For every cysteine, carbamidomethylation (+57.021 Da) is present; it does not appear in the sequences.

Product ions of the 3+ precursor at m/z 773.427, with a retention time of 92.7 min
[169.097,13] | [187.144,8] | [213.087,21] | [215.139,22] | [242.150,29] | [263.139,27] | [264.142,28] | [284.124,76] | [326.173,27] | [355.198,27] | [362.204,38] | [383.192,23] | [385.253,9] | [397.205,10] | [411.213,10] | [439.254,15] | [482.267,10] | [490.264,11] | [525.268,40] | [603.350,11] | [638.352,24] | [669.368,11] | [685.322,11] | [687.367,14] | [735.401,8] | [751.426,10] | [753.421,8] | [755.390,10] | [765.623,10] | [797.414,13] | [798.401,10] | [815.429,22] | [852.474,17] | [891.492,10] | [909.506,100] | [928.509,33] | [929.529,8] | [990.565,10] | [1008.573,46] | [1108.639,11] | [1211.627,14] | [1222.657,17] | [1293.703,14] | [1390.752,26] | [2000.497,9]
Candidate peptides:
  IQFTPDLLPADVVGTLIYSQK	99%
Mods: none | Molecular formula: C108H172N24O32 | Calculated mass: 2317.2569 Da | Protein: ATPase, MoxR family (moxR, D8DWM3) | Residues: 80-100 | Neutral mass: 2317.259 Da | Residues whose order the peaks leave open: I1-Q2, F3-T4, P5-L7, S19-K21
Annotation:
169.10 → int PA
187.14 → int TL-CO
213.09 → int PD
215.14 → int TL
242.15 → b2
263.14 → y4++
284.12 → int PAD
326.17 → int PDL
362.20 → y3
383.19 → int PADV
397.21 → int LPAD
439.25 → int PDLL
490.26 → b4
525.27 → y4
638.35 → y5
685.32 → b6-NH3
687.37 → y13-NH3++
751.43 → y6
797.41 → b7-H2O
798.40 → b7-NH3
815.43 → b7
852.47 → y7
891.49 → y8-H2O
909.51 → y8
928.51 → b8
990.57 → y9-H2O
1008.57 → y9
1211.63 → b11
1222.66 → y11
1293.70 → y12
1390.75 → y13

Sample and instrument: Sample from Segatella baroniae B14. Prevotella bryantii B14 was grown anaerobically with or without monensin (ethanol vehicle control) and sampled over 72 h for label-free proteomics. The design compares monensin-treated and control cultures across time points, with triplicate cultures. Conditions of this sample: strain: B14; material: cells; medium: M2-B. Protease used: trypsin. Instrument: Q Exactive HF (fragmentation by HCD).